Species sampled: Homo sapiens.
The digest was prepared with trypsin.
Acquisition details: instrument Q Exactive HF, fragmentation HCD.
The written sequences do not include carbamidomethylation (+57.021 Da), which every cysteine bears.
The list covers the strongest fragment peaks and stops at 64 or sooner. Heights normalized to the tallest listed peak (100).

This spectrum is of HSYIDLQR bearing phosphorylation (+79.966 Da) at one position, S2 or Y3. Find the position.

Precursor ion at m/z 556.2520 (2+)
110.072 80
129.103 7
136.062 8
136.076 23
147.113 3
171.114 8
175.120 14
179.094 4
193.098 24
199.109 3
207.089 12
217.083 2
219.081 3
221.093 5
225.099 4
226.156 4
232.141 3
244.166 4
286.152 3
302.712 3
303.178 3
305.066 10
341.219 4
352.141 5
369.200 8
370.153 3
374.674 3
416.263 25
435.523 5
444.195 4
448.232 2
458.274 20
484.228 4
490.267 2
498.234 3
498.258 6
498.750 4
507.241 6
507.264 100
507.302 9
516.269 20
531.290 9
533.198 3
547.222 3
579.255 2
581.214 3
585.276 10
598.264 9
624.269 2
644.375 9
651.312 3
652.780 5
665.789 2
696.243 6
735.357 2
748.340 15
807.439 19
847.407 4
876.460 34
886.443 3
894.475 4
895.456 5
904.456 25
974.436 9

The site is S2, that is, HS[Phospho]YIDLQR. With the modification on S2 there is a fit to b2 at 305.066 and y6 at 807.439; with it on Y3 there is not.

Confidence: confident
Fragment ions: 175.120 -> y1 | 303.178 -> y2 | 416.263 -> y3 | 531.290 -> y4 | 644.375 -> y5 | 807.439 -> y6 | 974.436 -> y7 | 305.066 -> b2 | 581.214 -> b4 | 696.243 -> b5 | 286.152 -> y2-NH3 | 876.460 -> y7-H3PO4 | 207.089 -> b2-H3PO4 | 370.153 -> b3-H3PO4 | 598.264 -> b5-H3PO4 | 507.264 -> precursor-H3PO4 2+ | 110.072 -> immonium H | 136.076 -> immonium Y